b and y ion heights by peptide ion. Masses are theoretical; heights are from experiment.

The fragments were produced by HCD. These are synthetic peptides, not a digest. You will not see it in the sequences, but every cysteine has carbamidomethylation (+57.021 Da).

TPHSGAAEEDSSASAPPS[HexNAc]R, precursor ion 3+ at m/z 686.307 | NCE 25
BEGIN PEAKS
336.17 , 35 <b3>
498.21 , 23 <b10²⁺>
551.26 , 32 <b6>
620.76 , 23 <b13²⁺>
664.27 , 40 <b14²⁺>
751.34 , 36 <b8>
817.41 , 33 <y6>
995.41 , 74 <b10>
1398.58 , 100 <b15>
END PEAKS

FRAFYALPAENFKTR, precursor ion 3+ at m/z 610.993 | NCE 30
BEGIN PEAKS
175.12 , 6 <y1>
276.17 , 6 <y2>
304.18 , 1 <b2>
333.19 , 3 <y5²⁺>
343.18 , 2 <b5²⁺>
378.70 , 8 <b6²⁺>
397.71 , 4 <y6²⁺>
404.26 , 6 <y3>
433.23 , 5 <y7²⁺>
435.24 , 3 <b7²⁺>
481.76 , 100 <y8²⁺>
483.76 , 2 <b8²⁺>
522.28 , 4 <b4>
538.30 , 6 <y9²⁺>
551.33 , 7 <y4>
665.37 , 16 <y5>
685.35 , 13 <b5>
756.38 , 79 <b6>
794.42 , 18 <y6>
865.45 , 22 <y7>
869.47 , 60 <b7>
962.51 , 72 <y8>
1037.56 , 2 <b9>
1075.59 , 2 <y9>
1166.60 , 1 <b10>
END PEAKS

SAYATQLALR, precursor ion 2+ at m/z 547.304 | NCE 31
BEGIN PEAKS
159.08 , 37 <b2>
175.12 , 32 <y1>
288.20 , 20 <y2>
322.14 , 50 <b3>
351.22 , 12 <y6²⁺>
359.24 , 23 <y3>
393.18 , 16 <b4>
468.27 , 20 <y8²⁺>
472.32 , 36 <y4>
494.22 , 4 <b5>
600.38 , 38 <y5>
622.28 , 6 <b6>
701.43 , 100 <y6>
735.37 , 13 <b7>
772.47 , 95 <y7>
806.40 , 4 <b8>
935.53 , 54 <y8>
END PEAKS

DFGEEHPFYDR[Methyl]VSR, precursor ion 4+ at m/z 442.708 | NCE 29
BEGIN PEAKS
175.12 , 2 <y1>
263.10 , 3 <b2>
266.17 , 7 <y4²⁺>
351.85 , 7 <y8³⁺>
361.22 , 2 <y3>
397.54 , 11 <y9³⁺>
405.22 , 4 <y6²⁺>
440.55 , 5 <y10³⁺>
478.75 , 9 <y7²⁺>
502.58 , 49 <y12³⁺>
527.28 , 100 <y8²⁺>
531.34 , 2 <y4>
551.60 , 1 <y13³⁺>
595.81 , 14 <y9²⁺>
660.33 , 10 <y10²⁺>
753.36 , 2 <y12²⁺>
END PEAKS

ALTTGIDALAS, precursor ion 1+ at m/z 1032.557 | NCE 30
BEGIN PEAKS
185.13 , 33 <b2>
286.18 , 16 <b3>
444.25 , 62 <b5>
557.33 , 33 <b6>
672.36 , 56 <b7>
743.39 , 100 <b8>
856.48 , 37 <b9>
END PEAKS

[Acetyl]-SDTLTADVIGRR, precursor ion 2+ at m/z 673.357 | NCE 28
BEGIN PEAKS
175.12 , 20 <y1>
245.08 , 1 <b2>
346.12 , 25 <b3>
358.21 , 3 <y6²⁺>
388.24 , 5 <y3>
393.73 , 3 <y7²⁺>
444.26 , 6 <y8²⁺>
459.21 , 11 <b4>
500.80 , 5 <y9²⁺>
501.33 , 4 <y4>
551.32 , 100 <y10²⁺>
560.26 , 8 <b5>
600.39 , 18 <y5>
608.84 , 5 <y11²⁺>
631.29 , 1 <b6>
715.42 , 3 <y6>
746.32 , 1 <b7>
786.46 , 3 <y7>
887.51 , 5 <y8>
1171.60 , 4 <b11>
END PEAKS

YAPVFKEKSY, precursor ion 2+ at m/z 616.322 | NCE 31
BEGIN PEAKS
182.08 , 8 <y1>
235.11 , 12 <b2>
269.11 , 8 <y2>
332.16 , 2 <b3>
397.21 , 4 <y3>
401.21 , 2 <y6²⁺>
450.74 , 3 <y7²⁺>
499.27 , 100 <y8²⁺>
525.78 , 2 <b9²⁺>
526.25 , 4 <y4>
534.79 , 8 <y9²⁺>
654.35 , 7 <y5>
801.41 , 25 <y6>
835.43 , 1 <b7>
900.48 , 6 <y7>
997.54 , 15 <y8>
1068.57 , 1 <y9>
END PEAKS

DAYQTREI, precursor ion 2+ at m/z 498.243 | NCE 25
BEGIN PEAKS
132.10 , 7 <y1>
187.07 , 28 <b2>
261.14 , 2 <y2>
323.68 , 5 <y5²⁺>
350.13 , 14 <b3>
368.17 , 2 <b6²⁺>
405.21 , 55 <y6²⁺>
417.25 , 13 <y3>
432.70 , 1 <b7²⁺>
478.19 , 2 <b4>
518.29 , 77 <y4>
646.35 , 100 <y5>
735.34 , 8 <b6>
809.42 , 61 <y6>
864.38 , 11 <b7>
END PEAKS

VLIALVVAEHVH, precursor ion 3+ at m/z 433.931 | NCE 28
BEGIN PEAKS
156.08 , 45 <y1>
213.16 , 94 <b2>
255.15 , 13 <y2>
296.65 , 6 <y5²⁺>
326.24 , 7 <b3>
346.18 , 17 <y6²⁺>
392.20 , 19 <y3>
395.71 , 26 <y7²⁺>
397.28 , 34 <b4>
452.26 , 20 <y8²⁺>
487.77 , 19 <y9²⁺>
510.36 , 10 <b5>
521.25 , 20 <y4>
544.32 , 10 <y10²⁺>
592.28 , 79 <y5>
600.86 , 3 <y11²⁺>
609.43 , 4 <b6>
691.35 , 100 <y6>
790.42 , 53 <y7>
903.50 , 21 <y8>
974.54 , 18 <y9>
END PEAKS

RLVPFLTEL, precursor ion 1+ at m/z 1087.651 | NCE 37
BEGIN PEAKS
270.19 , 75 <b2>
369.26 , 100 <b3>
613.38 , 34 <b5>
719.40 , 59 <y6>
726.47 , 25 <b6>
827.51 , 16 <b7>
956.56 , 62 <b8>
END PEAKS

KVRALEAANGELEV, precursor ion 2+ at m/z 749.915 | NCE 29
BEGIN PEAKS
477.28 , 8 <b9²⁺>
505.79 , 25 <b10²⁺>
570.31 , 100 <b11²⁺>
626.85 , 67 <b12²⁺>
691.38 , 83 <b13²⁺>
697.44 , 17 <b6>
768.47 , 17 <b7>
839.51 , 25 <b8>
953.55 , 17 <b9>
1139.62 , 58 <b11>
1252.70 , 17 <b12>
END PEAKS